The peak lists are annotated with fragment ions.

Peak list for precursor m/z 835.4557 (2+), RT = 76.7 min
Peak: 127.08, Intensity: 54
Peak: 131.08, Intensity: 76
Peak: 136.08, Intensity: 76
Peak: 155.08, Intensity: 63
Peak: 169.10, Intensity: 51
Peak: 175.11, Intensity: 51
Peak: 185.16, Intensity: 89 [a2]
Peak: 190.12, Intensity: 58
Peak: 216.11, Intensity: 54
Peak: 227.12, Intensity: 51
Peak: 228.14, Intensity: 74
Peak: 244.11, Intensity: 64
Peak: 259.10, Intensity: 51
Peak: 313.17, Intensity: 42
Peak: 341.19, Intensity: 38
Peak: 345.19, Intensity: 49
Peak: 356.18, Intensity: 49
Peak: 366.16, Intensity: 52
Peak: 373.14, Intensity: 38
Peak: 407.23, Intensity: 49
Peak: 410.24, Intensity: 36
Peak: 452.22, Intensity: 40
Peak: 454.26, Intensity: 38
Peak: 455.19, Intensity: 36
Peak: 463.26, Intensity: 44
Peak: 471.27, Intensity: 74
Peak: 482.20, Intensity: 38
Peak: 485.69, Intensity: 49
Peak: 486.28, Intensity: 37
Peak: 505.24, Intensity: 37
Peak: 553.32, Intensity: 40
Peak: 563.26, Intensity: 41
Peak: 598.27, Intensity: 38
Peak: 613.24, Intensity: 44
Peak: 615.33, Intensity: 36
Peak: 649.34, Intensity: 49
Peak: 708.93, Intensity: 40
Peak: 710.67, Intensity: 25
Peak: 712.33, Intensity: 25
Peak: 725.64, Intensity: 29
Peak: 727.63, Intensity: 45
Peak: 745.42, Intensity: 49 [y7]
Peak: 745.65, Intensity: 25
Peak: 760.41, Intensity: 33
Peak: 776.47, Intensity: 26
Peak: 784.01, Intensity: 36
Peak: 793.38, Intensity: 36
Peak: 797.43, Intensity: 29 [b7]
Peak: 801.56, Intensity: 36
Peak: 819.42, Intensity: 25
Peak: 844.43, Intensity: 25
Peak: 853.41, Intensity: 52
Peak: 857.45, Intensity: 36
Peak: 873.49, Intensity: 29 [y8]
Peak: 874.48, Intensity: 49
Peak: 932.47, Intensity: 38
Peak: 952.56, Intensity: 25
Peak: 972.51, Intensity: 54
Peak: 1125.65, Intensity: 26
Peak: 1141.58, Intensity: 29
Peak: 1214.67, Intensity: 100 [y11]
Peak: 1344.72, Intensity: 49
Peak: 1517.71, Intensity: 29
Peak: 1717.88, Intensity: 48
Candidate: IVNEELVQILGGETR
Reliability: 60%

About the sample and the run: Source species: Corynebacterium glutamicum ATCC 13032. The sample: strain: ATCC 13032; genotype: wild type; material: cells; medium: glucose minimal medium; time: late exponential phase; treatment: regular iron; dose: 36 µM iron. The proteins had been digested by trypsin. Recorded on TripleTOF 6600.